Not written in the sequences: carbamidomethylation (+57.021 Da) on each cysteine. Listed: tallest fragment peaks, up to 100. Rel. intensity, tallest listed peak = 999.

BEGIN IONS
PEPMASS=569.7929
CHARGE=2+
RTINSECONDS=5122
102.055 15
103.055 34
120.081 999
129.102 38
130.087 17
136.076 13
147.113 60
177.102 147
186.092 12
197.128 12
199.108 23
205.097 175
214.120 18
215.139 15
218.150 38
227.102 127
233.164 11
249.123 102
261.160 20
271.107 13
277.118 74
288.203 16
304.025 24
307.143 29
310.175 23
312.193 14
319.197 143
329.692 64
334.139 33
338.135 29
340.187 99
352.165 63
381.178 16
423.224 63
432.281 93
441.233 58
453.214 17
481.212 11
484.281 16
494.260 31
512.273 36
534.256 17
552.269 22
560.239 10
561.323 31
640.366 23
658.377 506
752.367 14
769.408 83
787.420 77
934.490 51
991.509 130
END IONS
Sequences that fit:
1) FGFEPEITAK	99%
Mass error: +0.5 ppm | Explained intensity: 88% | Bond coverage: 9 of 9 | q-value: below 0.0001 | From protein: Glycosyltransferase (HCBAA847_1935, A0AAI8MP47) | Protein's organism: Helicobacter cinaedi | Precursor neutral mass: 1137.571 Da | Order not fixed by the main ion series: none
Peak annotations:
102.055,imm. E
120.081,imm. F
129.102,y1-H2O
130.087,y1-NH3
147.113,y1
177.102,a2
197.128,internal IT-H2O
199.108,internal EP-CO
205.097,b2
215.139,internal IT
218.150,y2
227.102,internal EP
249.123,internal FE-CO
277.118,internal FE
319.197,y3
329.692,y6 2+
334.139,internal GFE
340.187,internal PEI
352.165,b3
432.281,y4
441.233,internal PEIT
453.214,a4
481.212,b4
512.273,internal PEITA
561.323,y5
640.366,y6-H2O
658.377,y6
769.408,y7-H2O
787.420,y7
934.490,y8
991.509,y9

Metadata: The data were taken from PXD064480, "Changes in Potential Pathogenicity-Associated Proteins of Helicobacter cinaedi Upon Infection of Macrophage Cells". Source organism: Helicobacter cinaedi CCUG 18818 = ATCC BAA-847. Proteome of Helicobacter cinaedi strain BAA-847 was profiled under standard culture conditions and after 24 h infection of M1-type macrophages derived from donor blood, to find proteins linked to pathogenicity and foam cell formation. Sample details: strain: ATCC BAA-847. The protease here was trypsin. Which instrument? Q Exactive HF.